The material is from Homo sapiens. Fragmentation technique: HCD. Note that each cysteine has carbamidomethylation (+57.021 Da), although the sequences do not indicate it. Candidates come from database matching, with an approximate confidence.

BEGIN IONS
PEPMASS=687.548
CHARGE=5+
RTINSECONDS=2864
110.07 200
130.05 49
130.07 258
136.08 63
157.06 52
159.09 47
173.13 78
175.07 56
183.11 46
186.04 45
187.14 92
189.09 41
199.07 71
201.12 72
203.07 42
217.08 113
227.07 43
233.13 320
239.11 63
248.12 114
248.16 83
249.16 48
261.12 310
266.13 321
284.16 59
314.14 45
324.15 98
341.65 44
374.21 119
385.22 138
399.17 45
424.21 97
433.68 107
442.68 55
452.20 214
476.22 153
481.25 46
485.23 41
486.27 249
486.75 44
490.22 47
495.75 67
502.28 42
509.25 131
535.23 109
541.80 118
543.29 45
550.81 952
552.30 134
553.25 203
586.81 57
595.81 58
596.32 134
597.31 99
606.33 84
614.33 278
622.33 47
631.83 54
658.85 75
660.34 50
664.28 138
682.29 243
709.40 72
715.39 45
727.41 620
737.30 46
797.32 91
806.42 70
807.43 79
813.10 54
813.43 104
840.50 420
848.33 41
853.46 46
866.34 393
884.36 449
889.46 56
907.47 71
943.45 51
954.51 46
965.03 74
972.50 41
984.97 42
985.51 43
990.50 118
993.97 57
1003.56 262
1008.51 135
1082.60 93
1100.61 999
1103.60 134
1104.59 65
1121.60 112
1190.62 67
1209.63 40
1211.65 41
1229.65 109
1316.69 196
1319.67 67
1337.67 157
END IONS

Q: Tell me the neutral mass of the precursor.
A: Neutral mass = 5 × (m/z − 1.00728) = 3432.704 Da.

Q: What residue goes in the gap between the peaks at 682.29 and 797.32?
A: It works out to 115.03, which fits asparagine (N) with deamidation (residue mass 115.03).

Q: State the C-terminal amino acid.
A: K (lysine).

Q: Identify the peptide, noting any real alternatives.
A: GAHWTEN(deam)SLGNSLHPTVTTISEPYIIQTHTK
Est. probability: 0.99

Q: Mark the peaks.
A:
  110.07 H immonium
  136.08 Y immonium
  159.09 W immonium
  173.13 internal SL-CO
  175.07 internal N(deam)S-CO
  183.11 internal SL-H2O
  189.09 internal SE-CO
  199.07 internal SE-H2O
  201.12 internal SL
  203.07 internal N(deam)S
  217.08 internal SE
  233.13 internal PY-CO
  239.11 internal TH
  248.12 b(3)-H2O
  248.16 y(2)
  261.12 internal PY
  266.13 b(3)
  314.14 internal SEP
  324.15 internal HW
  341.65 b(6)++
  374.21 internal PYI
  385.22 y(3)
  399.17 b(7)++
  424.21 a(4)
  433.68 b(8)-H2O++
  442.68 b(8)++
  452.20 b(4)
  486.27 y(4)
  490.22 b(9)-H2O++
  502.28 y(8)++
  541.80 y(9)-H2O++
  550.81 y(9)++
  553.25 b(5)
  596.32 y(5)-H2O
  597.31 y(5)-NH3
  606.33 y(10)-H2O++
  614.33 y(5)
  658.85 y(11)++
  664.28 b(6)-H2O
  682.29 b(6)
  709.40 y(6)-H2O
  715.39 y(12)++
  727.41 y(6)
  797.32 b(7)
  807.43 y(14)-H2O++
  813.10 y(22)+++
  813.43 y(22)+++ isotope
  840.50 y(7)
  866.34 b(8)-H2O
  884.36 b(8)
  943.45 b(18)-H2O++
  965.03 y(17)++
  993.97 b(19)-H2O++
  1003.56 y(8)
  1082.60 y(9)-H2O
  1100.61 y(9)
  1211.65 y(10)-H2O
  1229.65 y(10)
  1316.69 y(11)

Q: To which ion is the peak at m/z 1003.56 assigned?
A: m/z 1003.56 = y(8); the last 8 residues (YIIQTHTK), charge 1+.

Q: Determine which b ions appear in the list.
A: b3, b4, b5, b6, b7 and b8.

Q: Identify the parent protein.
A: Leucine-rich repeat-containing protein 4 (LRRC4, Q9HBW1), residues 615 to 645.

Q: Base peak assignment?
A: m/z 1100.61 represents y(9), namely the last 9 residues (PYIIQTHTK), charge 1+.